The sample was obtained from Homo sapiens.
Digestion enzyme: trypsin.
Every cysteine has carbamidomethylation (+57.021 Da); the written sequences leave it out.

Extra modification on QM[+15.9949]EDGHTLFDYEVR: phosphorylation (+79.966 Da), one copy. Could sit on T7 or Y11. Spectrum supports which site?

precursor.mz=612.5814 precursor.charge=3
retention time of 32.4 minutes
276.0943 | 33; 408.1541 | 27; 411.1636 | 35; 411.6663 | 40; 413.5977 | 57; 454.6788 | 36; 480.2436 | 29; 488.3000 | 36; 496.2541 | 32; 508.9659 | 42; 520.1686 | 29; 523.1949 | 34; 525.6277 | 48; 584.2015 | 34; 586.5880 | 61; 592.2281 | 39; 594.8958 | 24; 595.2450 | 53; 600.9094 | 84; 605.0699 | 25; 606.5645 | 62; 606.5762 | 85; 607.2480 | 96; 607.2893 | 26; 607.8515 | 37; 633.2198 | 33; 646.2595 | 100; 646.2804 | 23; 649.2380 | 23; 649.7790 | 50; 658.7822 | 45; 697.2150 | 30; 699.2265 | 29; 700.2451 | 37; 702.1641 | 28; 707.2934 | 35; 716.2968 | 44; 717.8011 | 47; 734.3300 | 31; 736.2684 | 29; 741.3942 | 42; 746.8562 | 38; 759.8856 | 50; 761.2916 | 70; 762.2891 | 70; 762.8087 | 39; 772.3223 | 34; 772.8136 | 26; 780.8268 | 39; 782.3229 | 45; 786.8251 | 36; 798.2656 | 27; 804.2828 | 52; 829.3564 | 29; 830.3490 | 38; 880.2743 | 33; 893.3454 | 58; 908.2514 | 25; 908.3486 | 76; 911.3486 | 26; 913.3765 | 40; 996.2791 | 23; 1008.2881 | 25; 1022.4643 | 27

Ion evidence (y4 at 646.2595, y5 at 761.2916 and y6 at 908.3486) fits Y11, not T7. The modification is on Y11: QM[+15.9949]EDGHTLFDY[+79.9663]EVR.

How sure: 0.99
Identified fragments: y4 646.2595, y5 761.2916, y6 908.3486, y6^2 454.6788, y10^2 658.7822, y11^2 716.2968, y12^2 780.8268, b4 520.1686, b7^2 408.1541, y10-H2O^2 649.7790, y11-H2O^2 707.2934, b6-NH3 697.2150, b7-NH3 798.2656, b8-NH3 911.3486, p-H2O^3 606.5762, DGHT internal 411.1636